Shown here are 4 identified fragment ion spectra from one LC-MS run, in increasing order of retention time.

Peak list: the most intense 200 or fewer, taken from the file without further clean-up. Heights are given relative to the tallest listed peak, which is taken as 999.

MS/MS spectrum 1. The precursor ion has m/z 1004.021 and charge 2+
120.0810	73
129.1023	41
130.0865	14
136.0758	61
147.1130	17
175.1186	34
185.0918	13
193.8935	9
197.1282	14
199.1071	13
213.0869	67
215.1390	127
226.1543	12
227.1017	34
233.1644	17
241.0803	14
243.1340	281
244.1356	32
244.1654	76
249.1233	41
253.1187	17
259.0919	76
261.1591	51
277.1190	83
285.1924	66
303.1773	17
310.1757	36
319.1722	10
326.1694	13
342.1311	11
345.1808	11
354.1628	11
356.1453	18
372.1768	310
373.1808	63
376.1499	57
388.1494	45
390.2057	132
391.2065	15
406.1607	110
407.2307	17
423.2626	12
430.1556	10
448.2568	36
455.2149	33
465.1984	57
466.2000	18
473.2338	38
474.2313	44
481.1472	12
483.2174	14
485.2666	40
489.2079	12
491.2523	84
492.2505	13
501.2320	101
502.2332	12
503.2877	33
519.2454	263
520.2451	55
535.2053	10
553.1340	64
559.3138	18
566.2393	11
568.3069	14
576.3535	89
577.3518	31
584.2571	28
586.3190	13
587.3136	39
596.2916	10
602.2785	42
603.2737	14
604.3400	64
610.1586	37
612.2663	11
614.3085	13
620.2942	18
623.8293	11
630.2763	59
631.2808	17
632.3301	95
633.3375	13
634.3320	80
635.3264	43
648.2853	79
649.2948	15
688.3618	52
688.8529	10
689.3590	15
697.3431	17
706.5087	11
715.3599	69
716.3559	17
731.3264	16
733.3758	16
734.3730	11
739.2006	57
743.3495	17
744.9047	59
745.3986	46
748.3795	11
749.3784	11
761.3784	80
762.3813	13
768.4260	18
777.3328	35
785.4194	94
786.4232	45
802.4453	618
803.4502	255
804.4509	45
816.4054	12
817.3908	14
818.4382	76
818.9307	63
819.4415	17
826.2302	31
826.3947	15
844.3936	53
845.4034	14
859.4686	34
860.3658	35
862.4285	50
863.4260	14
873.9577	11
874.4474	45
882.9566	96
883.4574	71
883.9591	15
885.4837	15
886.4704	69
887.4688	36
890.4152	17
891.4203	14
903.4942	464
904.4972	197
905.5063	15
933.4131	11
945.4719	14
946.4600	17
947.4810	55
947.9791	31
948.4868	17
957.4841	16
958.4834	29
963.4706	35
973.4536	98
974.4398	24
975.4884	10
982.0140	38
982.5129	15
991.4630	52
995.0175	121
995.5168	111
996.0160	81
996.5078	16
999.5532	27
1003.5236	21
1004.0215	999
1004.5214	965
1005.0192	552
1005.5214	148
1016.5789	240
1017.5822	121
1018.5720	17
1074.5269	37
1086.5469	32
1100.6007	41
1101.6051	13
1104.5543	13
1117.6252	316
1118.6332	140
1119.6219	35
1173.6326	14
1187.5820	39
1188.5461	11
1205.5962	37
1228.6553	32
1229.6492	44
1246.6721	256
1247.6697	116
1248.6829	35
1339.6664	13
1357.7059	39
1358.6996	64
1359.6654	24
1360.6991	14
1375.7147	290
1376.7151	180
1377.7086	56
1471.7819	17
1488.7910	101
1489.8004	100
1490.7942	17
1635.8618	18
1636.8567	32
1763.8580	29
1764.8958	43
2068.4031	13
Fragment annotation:
ion	m/z
parent++	1004.0215
parent++ isotope	1004.5214
parent++ 2nd isotope	1005.0192
y_9+	1117.6252
b_3+	372.1768
y_11+	1375.7147
b_2+	243.1340
b_4+	519.2454
y_10+	1246.6721
y_11+ isotope	1376.7151
parent++ 3rd isotope	1005.5214
y_9+ isotope	1118.6332
a_2+	215.1390
parent-H2O++	995.0175
y_10+ isotope	1247.6697
parent-H2O++ isotope	995.5168
internal EEF	406.1607
y_12+	1488.7910
b_4-H2O+	501.2320
y_12+ isotope	1489.8004
y_14++	882.9566
b_5+	632.3301
internal EF	277.1190
parent-H2O++ 2nd isotope	996.0160
b_6+	761.3784
y_13++	818.4382
internal EE	259.0919
imm. F	120.0810
y_14++ isotope	883.4574
y_11-NH3+	1358.6996
b_3+ isotope	373.1808
imm. Y	136.0758
y_12++	744.9047
y_11+ 2nd isotope	1377.7086
y_15++	947.4810
b_4+ isotope	520.2451
y_11++	688.3618
internal FL	261.1591
internal EEF-H2O	388.1494
b_14++	874.4474
y_10-NH3+	1229.6492
y_14+	1764.8958
internal EF-CO	249.1233
y_1-H2O+	129.1023
y_9-NH3+	1100.6007
y_11-H2O+	1357.7059
y_10+ 2nd isotope	1248.6829
y_10-H2O+	1228.6553
y_13+ isotope	1636.8567
b_2+ isotope	244.1356
y_15++ isotope	947.9791
b_11+	1359.6654
y_9++	559.3138
y_13+	1635.8618
y_8+	1018.5720
y_12+ 2nd isotope	1490.7942
y_15++ 2nd isotope	948.4868
y_1+	147.1130
b_7+	890.4152
internal FL-CO	233.1644
y_12-NH3+	1471.7819
b_6-H2O+	743.3495
a_6+	733.3758
y_14++ 2nd isotope	883.9591
internal EE-H2O	241.0803
b_7+ isotope	891.4203
y_1-NH3+	130.0865
b_5-H2O+	614.3085
y_9-NH3+ isotope	1101.6051
b_5+ isotope	633.3375
b_6+ isotope	762.3813
internal EVLC(+57.02)	502.2332
internal PK	226.1543
y_3+	423.2626
a_6+ isotope	734.3730
y_14-H2O++	873.9577
b_3-H2O+	354.1628
ID: IEEFLEEVLC(+57.02)PPKYLK
Reliability: good, 90%

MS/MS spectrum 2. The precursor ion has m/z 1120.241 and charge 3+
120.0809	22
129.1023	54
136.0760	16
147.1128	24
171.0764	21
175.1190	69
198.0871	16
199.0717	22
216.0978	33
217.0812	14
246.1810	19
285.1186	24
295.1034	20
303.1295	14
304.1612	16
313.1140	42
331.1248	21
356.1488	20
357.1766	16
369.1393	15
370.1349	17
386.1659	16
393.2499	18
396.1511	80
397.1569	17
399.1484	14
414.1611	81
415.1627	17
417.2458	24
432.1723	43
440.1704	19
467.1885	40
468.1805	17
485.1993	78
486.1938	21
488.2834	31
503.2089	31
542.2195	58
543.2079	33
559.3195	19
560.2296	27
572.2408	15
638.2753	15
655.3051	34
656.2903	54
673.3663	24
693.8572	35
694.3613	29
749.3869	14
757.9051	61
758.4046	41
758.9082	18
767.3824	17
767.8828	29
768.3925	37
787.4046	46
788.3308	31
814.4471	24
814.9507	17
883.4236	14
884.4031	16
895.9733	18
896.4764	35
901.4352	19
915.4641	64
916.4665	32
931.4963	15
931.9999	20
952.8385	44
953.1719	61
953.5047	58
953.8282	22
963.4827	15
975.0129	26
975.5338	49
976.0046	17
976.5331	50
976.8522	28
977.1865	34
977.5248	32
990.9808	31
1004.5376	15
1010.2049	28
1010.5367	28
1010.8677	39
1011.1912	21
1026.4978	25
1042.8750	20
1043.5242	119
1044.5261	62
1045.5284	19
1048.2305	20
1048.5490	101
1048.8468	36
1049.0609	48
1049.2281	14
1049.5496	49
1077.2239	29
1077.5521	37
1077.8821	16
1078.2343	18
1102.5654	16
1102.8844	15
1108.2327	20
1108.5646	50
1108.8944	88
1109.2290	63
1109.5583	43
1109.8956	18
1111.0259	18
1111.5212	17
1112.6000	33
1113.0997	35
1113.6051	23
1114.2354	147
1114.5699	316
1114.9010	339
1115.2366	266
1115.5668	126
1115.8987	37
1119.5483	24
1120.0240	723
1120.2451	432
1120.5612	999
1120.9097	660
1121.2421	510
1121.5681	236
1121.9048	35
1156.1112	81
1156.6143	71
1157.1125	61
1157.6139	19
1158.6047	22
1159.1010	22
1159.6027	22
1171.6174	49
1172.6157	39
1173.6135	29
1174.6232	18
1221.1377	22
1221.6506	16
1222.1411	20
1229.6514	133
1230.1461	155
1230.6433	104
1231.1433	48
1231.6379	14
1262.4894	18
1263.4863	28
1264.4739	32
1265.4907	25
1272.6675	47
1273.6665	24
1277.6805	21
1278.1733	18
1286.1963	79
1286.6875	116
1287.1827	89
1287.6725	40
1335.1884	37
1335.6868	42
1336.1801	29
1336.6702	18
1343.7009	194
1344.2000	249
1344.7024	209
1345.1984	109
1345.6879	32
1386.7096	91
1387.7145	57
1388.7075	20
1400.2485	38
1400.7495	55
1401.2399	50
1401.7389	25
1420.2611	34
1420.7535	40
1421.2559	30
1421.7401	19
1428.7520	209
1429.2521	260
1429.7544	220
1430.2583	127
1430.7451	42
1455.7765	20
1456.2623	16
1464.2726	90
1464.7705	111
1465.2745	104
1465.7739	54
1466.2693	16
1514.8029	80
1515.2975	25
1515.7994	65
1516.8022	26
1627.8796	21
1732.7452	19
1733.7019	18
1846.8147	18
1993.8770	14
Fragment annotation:
ion	m/z
parent+++	1120.2451
parent-H2O+++ 2nd isotope	1114.9010
parent-H2O+++ isotope	1114.5699
parent-H2O+++ 3rd isotope	1115.2366
y_25++ isotope	1429.2521
y_25++ 2nd isotope	1429.7544
y_25++	1428.7520
y_21++ isotope	1230.1461
parent-H2O+++	1114.2354
y_21++	1229.6514
y_25++ 3rd isotope	1430.2583
y_9+	1043.5242
y_22++ isotope	1286.6875
y_26++ isotope	1464.7705
y_26++ 2nd isotope	1465.2745
y_21++ 2nd isotope	1230.6433
y_18++	1048.5490
y_12+	1386.7096
y_26++	1464.2726
y_22++ 2nd isotope	1287.1827
b_4-H2O+	414.1611
y_20++	1156.1112
y_13+	1514.8029
y_22++	1286.1963
b_5-H2O+	485.1993
y_20++ isotope	1156.6143
y_1+	175.1190
y_13+ isotope	1515.7994
y_8+	915.4641
y_9+ isotope	1044.5261
y_20++ 2nd isotope	1157.1125
y_13++	757.9051
b_6-H2O+	542.2195
y_12+ isotope	1387.7145
y_24++ isotope	1400.7495
b_7-NH3+	656.2903
y_26++ 3rd isotope	1465.7739
y_24++ 2nd isotope	1401.2399
y_10+	1171.6174
y_21++ 3rd isotope	1231.1433
y_11+	1272.6675
y_7+	787.4046
b_4+	432.1723
b_3-H2O+	313.1140
y_13++ isotope	758.4046
y_27+++ 2nd isotope	1010.8677
y_10+ isotope	1172.6157
y_24++	1400.2485
y_29+++ isotope	1077.5521
y_15++ isotope	896.4764
y_12++	693.8572
y_19++ isotope	1113.0997
b_7-H2O+	655.3051
y_19++	1112.6000
b_6-NH3+	543.2079
internal NT	216.0978
y_8+ isotope	916.4665
y_4+	488.2834
b_5+	503.2089
y_10+ 2nd isotope	1173.6135
y_29+++	1077.2239
y_12++ isotope	694.3613
y_27+++	1010.2049
y_27+++ isotope	1010.5367
b_6+	560.2296
y_17++	975.0129
y_13+ 2nd isotope	1516.8022
y_9-NH3+	1026.4978
y_24++ 3rd isotope	1401.7389
y_14++	814.4471
y_11+ isotope	1273.6665
y_6+	673.3663
y_3+	417.2458
y_19++ 2nd isotope	1113.6051
b_2-H2O+	199.0717
imm. F	120.0809
y_21-NH3++	1221.1377
b_21++ 2nd isotope	1159.6027
b_21++	1158.6047
b_21++ isotope	1159.1010
b_3+	331.1248
y_22-NH3++	1277.6805
y_14+	1627.8796
y_16++ isotope	931.9999
y_12+ 2nd isotope	1388.7075
y_20++ 3rd isotope	1157.6139
y_9+ 2nd isotope	1045.5284
y_5+	559.3195
y_22-NH3++ isotope	1278.1733
y_13++ 2nd isotope	758.9082
y_15++	895.9733
y_10+ 3rd isotope	1174.6232
y_14++ isotope	814.9507
b_4-H2O+ isotope	415.1627
imm. Y	136.0760
b_9-NH3+	884.4031
y_29+++ 2nd isotope	1077.8821
y_2+	304.1612
internal AGID	357.1766
internal NT-H2O	198.0871
y_16++	931.4963
b_2+	217.0812
a_3+	303.1295
b_9-H2O+	883.4236
y_13-NH3++	749.3869
ID: ESNTAGIDIFSKFSAYIKNTKQQNNAALER
Reliability: firm, 99%

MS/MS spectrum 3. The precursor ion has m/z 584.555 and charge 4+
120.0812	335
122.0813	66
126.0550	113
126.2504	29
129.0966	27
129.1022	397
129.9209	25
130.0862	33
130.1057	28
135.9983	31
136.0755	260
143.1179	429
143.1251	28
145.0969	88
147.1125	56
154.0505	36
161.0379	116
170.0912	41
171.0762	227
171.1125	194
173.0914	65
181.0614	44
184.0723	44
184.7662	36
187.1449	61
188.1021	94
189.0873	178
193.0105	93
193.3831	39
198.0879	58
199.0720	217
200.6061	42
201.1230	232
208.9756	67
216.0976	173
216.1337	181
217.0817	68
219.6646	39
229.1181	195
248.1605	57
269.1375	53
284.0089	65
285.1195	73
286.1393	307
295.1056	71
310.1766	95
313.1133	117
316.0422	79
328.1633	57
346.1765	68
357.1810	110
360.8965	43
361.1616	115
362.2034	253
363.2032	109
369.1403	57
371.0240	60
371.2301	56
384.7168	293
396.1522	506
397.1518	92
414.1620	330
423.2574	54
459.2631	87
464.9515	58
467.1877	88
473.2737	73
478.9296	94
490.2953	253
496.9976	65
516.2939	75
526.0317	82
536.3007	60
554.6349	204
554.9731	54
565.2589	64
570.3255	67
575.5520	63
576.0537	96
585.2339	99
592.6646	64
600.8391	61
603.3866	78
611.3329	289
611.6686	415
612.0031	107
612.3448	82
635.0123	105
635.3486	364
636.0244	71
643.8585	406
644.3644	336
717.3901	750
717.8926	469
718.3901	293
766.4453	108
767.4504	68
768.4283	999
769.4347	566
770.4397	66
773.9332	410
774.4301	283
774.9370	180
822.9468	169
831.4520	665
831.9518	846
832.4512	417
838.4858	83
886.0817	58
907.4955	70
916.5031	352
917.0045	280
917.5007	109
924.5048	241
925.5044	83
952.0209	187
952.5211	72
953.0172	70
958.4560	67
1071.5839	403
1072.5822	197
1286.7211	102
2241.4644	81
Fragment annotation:
ion	m/z
y_14++ isotope	831.9518
y_12++	717.3901
y_14++	831.4520
y_12++ isotope	717.8926
internal GI-CO	143.1179
y_14++ 2nd isotope	832.4512
y_16+++ isotope	611.6686
y_13++	773.9332
y_11++	643.8585
y_9+	1071.5839
y_1-H2O+	129.1022
y_11-NH3++	635.3486
y_16++	916.5031
y_11++ isotope	644.3644
imm. F	120.0812
b_4-H2O+	414.1620
internal GID	286.1393
y_12++ 2nd isotope	718.3901
y_16+++	611.3329
y_13++ isotope	774.4301
y_16++ isotope	917.0045
imm. Y	136.0755
y_3+	362.2034
y_4+	490.2953
y_8+	924.5048
internal ID-CO	201.1230
b_2-H2O+	199.0720
y_14+++	554.6349
y_9+ isotope	1072.5822
internal ID	229.1181
internal GI	171.1125
y_17++	952.0209
internal SK	216.1337
y_13++ 2nd isotope	774.9370
a_2+	189.0873
internal NT	216.0976
y_14-NH3++	822.9468
b_3-H2O+	313.1133
internal FSK	363.2032
y_16++ 2nd isotope	917.5007
y_6+	766.4453
y_16+++ 2nd isotope	612.0031
y_17+++	635.0123
y_11+	1286.7211
internal NT-CO	188.1021
y_8+ isotope	925.5044
y_5+	603.3866
y_13+++	516.2939
y_4-NH3+	473.2737
y_17++ isotope	952.5211
y_8-NH3+	907.4955
y_17++ 2nd isotope	953.0172
b_2+	217.0817
y_6+ isotope	767.4504
y_3-NH3++	173.0914
y_9++	536.3007
internal NT-H2O	198.0879
y_2+	248.1605
y_1+	147.1125
y_14+++ isotope	554.9731
y_1-NH3+	130.0862
y_1-H2O+ isotope	130.1057
ID: ESNTAGIDIFSKFSAYIKNTK with an M+1 precursor
Reliability: good, 90%

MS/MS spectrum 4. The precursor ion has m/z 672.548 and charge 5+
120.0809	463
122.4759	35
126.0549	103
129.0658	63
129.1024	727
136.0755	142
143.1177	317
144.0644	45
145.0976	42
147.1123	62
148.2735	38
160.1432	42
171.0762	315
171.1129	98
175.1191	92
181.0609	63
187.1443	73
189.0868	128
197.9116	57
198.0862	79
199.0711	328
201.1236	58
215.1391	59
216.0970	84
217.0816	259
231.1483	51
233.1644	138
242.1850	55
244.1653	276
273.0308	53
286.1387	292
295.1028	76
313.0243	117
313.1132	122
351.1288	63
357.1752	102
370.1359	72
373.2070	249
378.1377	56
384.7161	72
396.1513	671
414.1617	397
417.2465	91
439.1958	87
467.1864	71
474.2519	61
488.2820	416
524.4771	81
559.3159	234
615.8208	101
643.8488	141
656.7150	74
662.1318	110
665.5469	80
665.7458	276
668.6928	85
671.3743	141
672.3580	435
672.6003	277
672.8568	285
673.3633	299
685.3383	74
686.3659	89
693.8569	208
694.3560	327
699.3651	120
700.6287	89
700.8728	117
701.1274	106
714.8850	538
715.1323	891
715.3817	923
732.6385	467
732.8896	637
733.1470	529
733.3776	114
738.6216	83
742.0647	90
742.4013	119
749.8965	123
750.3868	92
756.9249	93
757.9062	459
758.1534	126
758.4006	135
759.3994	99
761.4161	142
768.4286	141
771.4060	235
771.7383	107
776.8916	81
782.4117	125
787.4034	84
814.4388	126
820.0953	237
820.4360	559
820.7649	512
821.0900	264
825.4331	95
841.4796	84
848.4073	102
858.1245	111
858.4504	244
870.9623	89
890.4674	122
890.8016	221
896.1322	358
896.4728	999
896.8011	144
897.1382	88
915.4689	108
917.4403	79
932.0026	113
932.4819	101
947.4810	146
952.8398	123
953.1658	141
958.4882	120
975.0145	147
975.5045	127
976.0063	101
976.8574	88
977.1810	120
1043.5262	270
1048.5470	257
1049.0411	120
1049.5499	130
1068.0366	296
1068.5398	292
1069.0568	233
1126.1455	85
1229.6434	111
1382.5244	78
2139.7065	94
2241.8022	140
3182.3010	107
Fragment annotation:
ion	m/z
b_24+++ isotope	896.4728
y_21+++ isotope	820.4360
y_21+++ 2nd isotope	820.7649
imm. F	120.0809
y_13++	757.9062
y_4+	488.2820
b_4-H2O+	414.1617
b_24+++	896.1322
b_2-H2O+	199.0711
y_12++ isotope	694.3560
internal GID	286.1387
y_9+	1043.5262
b_2+	217.0816
y_18++	1048.5470
y_21+++	820.0953
y_5+	559.3159
y_12++	693.8569
y_17++	975.0145
b_24+++ 2nd isotope	896.8011
imm. Y	136.0755
y_25+++ isotope	953.1658
y_18++ 2nd isotope	1049.5499
a_2+	189.0868
y_14++	814.4388
y_25+++	952.8398
b_3-H2O+	313.1132
y_18++ isotope	1049.0411
y_18+++	699.3651
y_19+++ isotope	742.4013
y_21++	1229.6434
y_8+	915.4689
internal AGID	357.1752
y_1+	175.1191
y_3+	417.2465
y_19+++	742.0647
b_24+++ 3rd isotope	897.1382
y_7+	787.4034
y_12-NH3++	685.3383
ID: ESNTAGIDIFSKFSAYIKNTKQQNNAALER
Reliability: firm, 99%

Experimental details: In terms of species, the sample is from Homo sapiens. The protease here was trypsin. Spectra were acquired by HCD fragmentation.